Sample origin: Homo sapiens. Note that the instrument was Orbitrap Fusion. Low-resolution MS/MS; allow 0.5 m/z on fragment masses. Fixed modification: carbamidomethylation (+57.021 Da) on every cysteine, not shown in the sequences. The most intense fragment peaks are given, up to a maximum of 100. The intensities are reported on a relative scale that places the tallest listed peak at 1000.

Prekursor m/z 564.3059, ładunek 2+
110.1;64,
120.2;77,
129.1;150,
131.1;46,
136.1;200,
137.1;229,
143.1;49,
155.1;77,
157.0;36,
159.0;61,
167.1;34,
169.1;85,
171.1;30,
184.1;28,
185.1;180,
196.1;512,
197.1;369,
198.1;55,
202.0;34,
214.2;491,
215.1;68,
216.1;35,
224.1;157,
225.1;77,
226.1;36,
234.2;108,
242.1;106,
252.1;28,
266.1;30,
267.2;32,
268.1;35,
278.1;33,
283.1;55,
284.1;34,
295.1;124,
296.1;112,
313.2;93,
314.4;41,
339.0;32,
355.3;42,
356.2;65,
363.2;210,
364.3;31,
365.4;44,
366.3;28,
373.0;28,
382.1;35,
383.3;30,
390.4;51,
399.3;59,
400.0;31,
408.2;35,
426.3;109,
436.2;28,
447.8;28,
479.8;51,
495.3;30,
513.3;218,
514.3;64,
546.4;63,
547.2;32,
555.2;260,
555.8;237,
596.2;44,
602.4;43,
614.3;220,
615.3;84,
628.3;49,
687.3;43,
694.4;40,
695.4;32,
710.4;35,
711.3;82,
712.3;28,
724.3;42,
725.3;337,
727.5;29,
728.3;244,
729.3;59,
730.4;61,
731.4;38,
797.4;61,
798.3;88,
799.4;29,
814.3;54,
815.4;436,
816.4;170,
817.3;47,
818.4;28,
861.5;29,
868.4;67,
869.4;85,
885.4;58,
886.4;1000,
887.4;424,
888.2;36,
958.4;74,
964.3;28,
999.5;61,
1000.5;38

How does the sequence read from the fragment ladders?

A precursor at m/z 564.3059 with charge 2+ means a neutral mass of 1126.597 Da.

y fragments, read from the C-terminus, starting with one water and one proton (19.018):
y? 185.1: +166.1 = a gap that this step does not resolve
y? 426.3: +241.2 = a gap consistent with K/Q + L/I
y? 513.3: +87.0 = S
y? 614.3: +101.0 = T
y? 728.3: +114.0 = N
y? 815.4: +87.1 = S
y? 886.4: +71.0 = A
y? 999.5: +113.1 = L/I
From the last y ion up to MH+: 128.1 = K/Q

b ladder from the N-terminus, baseline proton = 1.007:
b2 242.1: +241.1 = a gap consistent with K/Q + L/I
b? 514.3: +272.2 = a gap that this step does not resolve
b? 615.3: +101.0 = T

That gives (K/Q)LASNTS(241.2 Da)(166.1 Da); these steps do not settle the rest. Any L could be I.

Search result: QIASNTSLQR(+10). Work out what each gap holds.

241.2 = LQ (calculated 241.143)
166.1 = R(+10) (calculated 166.109)
Its calculated mass is 1126.597 Da, and the precursor gives 1126.597.

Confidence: 0.99
Marked peaks: 886.4 y8 | 214.2 a2 | 815.4 y7 | 887.4 y8 iso1 | 555.2 prec-H2O 2+ | 728.3 y6 | 614.3 y5 | 513.3 y4 | 185.1 y1 | 816.4 y7 iso1 | 224.1 b2-H2O | 295.1 b3-H2O or y2-H2O | 426.3 y3 | 242.1 b2 | 313.2 y2 or b3 | 798.3 b8-NH3 or y7-NH3 | 869.4 y8-NH3 | 615.3 b6 | 711.3 y6-NH3 | 868.4 y8-H2O | 514.3 b5 | 999.5 y9 | 729.3 y6 iso1 | 1000.5 y9 iso1 | 710.4 y6-H2O | 382.1 b4-H2O | 167.1 y1-H2O | 712.3 y6-NH3 iso1